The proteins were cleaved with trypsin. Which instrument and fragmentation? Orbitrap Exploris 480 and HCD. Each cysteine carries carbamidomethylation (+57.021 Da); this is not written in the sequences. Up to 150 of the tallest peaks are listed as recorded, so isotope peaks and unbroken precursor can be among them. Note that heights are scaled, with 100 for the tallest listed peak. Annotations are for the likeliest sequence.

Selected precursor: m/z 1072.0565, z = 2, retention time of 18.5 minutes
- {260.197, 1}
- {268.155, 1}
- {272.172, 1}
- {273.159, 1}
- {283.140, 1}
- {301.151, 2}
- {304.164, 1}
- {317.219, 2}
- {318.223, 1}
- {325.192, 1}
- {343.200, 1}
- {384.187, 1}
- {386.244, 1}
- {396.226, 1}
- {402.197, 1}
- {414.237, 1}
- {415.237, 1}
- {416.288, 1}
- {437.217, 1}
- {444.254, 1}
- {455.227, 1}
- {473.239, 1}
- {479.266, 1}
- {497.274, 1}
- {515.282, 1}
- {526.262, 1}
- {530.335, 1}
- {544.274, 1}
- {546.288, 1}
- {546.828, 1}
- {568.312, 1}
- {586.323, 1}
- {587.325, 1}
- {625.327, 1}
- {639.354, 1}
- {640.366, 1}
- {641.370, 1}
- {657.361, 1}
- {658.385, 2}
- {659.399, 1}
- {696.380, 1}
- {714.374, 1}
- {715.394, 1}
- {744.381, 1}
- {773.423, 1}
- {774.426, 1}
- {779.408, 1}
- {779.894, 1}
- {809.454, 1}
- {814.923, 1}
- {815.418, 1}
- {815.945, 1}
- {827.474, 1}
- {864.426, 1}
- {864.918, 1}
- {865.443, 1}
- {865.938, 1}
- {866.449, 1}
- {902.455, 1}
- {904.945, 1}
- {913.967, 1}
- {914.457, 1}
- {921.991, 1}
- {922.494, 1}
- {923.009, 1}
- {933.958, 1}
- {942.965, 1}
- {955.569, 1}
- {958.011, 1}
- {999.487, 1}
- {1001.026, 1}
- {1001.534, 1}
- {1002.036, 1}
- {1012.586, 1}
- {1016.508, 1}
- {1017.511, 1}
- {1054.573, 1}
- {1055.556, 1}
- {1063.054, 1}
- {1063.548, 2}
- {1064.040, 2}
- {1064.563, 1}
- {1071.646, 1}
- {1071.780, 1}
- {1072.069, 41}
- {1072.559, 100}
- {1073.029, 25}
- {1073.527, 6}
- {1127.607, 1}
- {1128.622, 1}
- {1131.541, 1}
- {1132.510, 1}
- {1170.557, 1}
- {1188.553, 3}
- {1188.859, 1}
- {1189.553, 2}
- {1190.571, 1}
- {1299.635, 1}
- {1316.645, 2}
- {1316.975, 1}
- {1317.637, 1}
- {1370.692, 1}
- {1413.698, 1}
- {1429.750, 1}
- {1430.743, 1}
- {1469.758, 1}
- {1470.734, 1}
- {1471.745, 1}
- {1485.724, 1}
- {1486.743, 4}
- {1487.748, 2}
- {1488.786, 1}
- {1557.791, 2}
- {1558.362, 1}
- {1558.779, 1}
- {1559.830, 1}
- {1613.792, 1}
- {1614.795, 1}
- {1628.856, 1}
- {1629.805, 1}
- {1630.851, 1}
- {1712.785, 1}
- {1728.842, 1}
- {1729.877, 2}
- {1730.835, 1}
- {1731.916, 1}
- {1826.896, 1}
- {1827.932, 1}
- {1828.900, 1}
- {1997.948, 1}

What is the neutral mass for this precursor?
2142.098 Da. Working: subtract the proton mass 1.00728 from the m/z, then multiply by 2.

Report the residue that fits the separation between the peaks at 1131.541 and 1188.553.
Difference 57.012, in line with glycine (G) (residue mass 57.021).

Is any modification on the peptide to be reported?
No, none.

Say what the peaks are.
260.197,y2+ +IK
317.219,y3+ +G
416.288,y4+ +V
530.335,y5+ +N
658.385,y6+ +Q
773.423,y7+ +D
902.455,y8+ +E
1016.508,y9+ +N
1131.541,y10+ +D
1188.553,y11+ +G
1316.645,y12+ +K
1429.750,y13+ +L
1486.743,y14+ +G
1557.791,y15+ +A
779.408,y15++
1628.856,y16+ +A
814.923,y16++
1729.877,y17+ +T
865.443,y17++
921.991,y18++ +I
1001.026,y20++ +SA
301.151,b4+
414.237,b5+ +I
515.282,b6+ +T
586.323,b7+ +A
657.361,b8+ +A
714.374,b9+ +G
827.474,b10+ +L
955.569,b11+ +K
1012.586,b12+ +G
1127.607,b13+ +D
1370.692,b15+ +NE
1485.724,b16+ +D
1613.792,b17+ +Q
864.426,b18++ +N
1826.896,b19+ +V
913.967,b19++
641.370,y6-NH3+
999.487,y9-NH3+
1170.557,y11-H2O+
1299.635,y12-NH3+
1469.758,y14-NH3+
283.140,b4-H2O+
396.226,b5-H2O+
497.274,b6-H2O+
568.312,b7-H2O+
639.354,b8-H2O+
696.380,b9-H2O+
809.454,b10-H2O+
904.945,b19-H2O++
933.958,b20-NH3++
273.159,a4+
386.244,a5+
1063.054,p-H2O++
1063.548,p-NH3++
343.200,int ASAI
318.223,y3+ isotope
415.237,b5+ isotope
587.325,b7+ isotope
774.426,y7+ isotope
815.418,y16++ isotope
865.938,y17++ isotope
922.494,y18++ isotope
1001.534,y20++ isotope
1002.036,y20++ 2nd isotope
1017.511,y9+ isotope
1189.553,y11+ isotope
1317.637,y12+ isotope
1430.743,y13+ isotope
1487.748,y14+ isotope
1614.795,b17+ isotope

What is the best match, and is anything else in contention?
AASAITAAGLKGDNEDQNVGIK
Certainty: very strong

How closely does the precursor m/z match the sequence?
Compared with the calculated m/z (1072.0531), the error amounts to +3.2 ppm.

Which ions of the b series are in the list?
b4, b5, b6, b7, b8, b9, b10, b11, b12, b13, b15, b16, b17, b18 and b19.

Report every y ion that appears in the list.
y2, y3, y4, y5, y6, y7, y8, y9, y10, y11, y12, y13, y14, y15, y16, y17, y18 and y20.

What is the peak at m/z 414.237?
The ion b5+ gives the peak at m/z 414.237; it corresponds to the first 5 residues (AASAI), charge 1+.